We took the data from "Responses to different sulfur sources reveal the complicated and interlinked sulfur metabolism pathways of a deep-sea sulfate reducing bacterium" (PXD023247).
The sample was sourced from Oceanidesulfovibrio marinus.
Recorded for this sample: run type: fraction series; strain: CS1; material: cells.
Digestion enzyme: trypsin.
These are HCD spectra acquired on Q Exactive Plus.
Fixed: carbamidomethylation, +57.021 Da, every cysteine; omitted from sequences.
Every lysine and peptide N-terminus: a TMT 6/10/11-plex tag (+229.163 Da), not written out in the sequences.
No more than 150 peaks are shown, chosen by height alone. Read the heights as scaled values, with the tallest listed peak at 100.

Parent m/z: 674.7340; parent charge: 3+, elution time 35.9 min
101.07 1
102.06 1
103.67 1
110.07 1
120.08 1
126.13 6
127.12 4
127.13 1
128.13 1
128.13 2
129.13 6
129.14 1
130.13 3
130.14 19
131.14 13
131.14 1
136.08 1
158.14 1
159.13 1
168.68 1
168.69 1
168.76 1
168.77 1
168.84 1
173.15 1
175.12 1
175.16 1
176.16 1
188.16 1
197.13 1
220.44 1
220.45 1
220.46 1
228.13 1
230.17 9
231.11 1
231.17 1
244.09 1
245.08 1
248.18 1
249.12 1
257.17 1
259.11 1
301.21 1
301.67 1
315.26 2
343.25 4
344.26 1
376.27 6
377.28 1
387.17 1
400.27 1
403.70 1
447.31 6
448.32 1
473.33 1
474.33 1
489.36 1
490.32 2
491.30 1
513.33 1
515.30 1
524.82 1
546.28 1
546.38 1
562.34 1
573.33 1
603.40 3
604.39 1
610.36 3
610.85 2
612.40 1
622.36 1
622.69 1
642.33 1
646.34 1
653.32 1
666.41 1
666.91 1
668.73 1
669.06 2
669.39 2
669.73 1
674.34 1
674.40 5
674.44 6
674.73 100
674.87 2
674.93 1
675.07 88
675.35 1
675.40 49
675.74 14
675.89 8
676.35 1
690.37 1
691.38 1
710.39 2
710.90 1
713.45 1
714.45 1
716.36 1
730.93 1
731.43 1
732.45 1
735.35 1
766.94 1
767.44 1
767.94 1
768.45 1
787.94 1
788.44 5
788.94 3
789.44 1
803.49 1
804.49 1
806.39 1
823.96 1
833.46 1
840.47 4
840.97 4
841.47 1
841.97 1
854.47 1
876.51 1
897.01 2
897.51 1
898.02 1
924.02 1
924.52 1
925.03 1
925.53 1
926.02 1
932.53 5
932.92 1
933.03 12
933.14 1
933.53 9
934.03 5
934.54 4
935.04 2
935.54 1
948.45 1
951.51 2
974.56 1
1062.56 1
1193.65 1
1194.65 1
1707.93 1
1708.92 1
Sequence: IFLAEGNKEDAK 99%
Formula: C83[13C]12H155N18[15N]3O26
Matched intensity: 78%
Bonds covered: 9 of 11
Species: Oceanidesulfovibrio marinus
Neutral mass: 2021.180 Da
Residues the ladder does not order: A4-E5, G6-N7
Interpreted peaks:
- imm(E), 102.06
- imm(F), 120.08
- reporter ion, 126.13
- reporter ion, 127.12
- reporter ion, 127.13
- reporter ion, 128.13
- reporter ion, 128.13
- reporter ion, 129.13
- reporter ion, 129.14
- reporter ion, 130.13
- reporter ion, 130.14
- reporter ion, 131.14
- reporter ion, 131.14
- intact tag, 230.17
- intact tag isotope, 231.17
- int ED, 245.08
- a(1), 315.26
- b(1), 343.25
- b(1) isotope, 344.26
- y(1), 376.27
- y(1) isotope, 377.28
- y(2), 447.31
- y(2) isotope, 448.32
- b(2), 490.32
- y(5)(2+), 524.82
- y(3), 562.34
- y(6)-NH3(2+), 573.33
- b(3), 603.40
- y(7)(2+), 610.36
- y(7)(2+) isotope, 610.85
- b(8)(2+), 666.41
- b(8)(2+) isotope, 666.91
- precursor-H2O(3+), 668.73
- precursor-NH3(3+), 669.06
- precursor-NH3(3+) isotope, 669.39
- precursor-NH3(3+) 2nd isotope, 669.73
- precursor(3+), 674.73
- precursor(3+) isotope, 675.07
- precursor(3+) 2nd isotope, 675.40
- precursor(3+) 3rd isotope, 675.74
- y(4), 691.38
- y(9)(2+), 710.39
- y(9)(2+) isotope, 710.90
- b(9)(2+), 730.93
- b(9)(2+) isotope, 731.43
- y(10)(2+), 766.94
- y(10)(2+) isotope, 767.44
- y(10)(2+) 2nd isotope, 767.94
- y(10)(2+) 3rd isotope, 768.45
- b(10)(2+), 788.44
- b(10)(2+) isotope, 788.94
- b(10)(2+) 2nd isotope, 789.44
- b(5), 803.49
- b(5) isotope, 804.49
- b(11)(2+), 823.96
- y(11)(2+), 840.47
- y(11)(2+) isotope, 840.97
- y(11)(2+) 2nd isotope, 841.47
- y(11)(2+) 3rd isotope, 841.97
- b(7), 974.56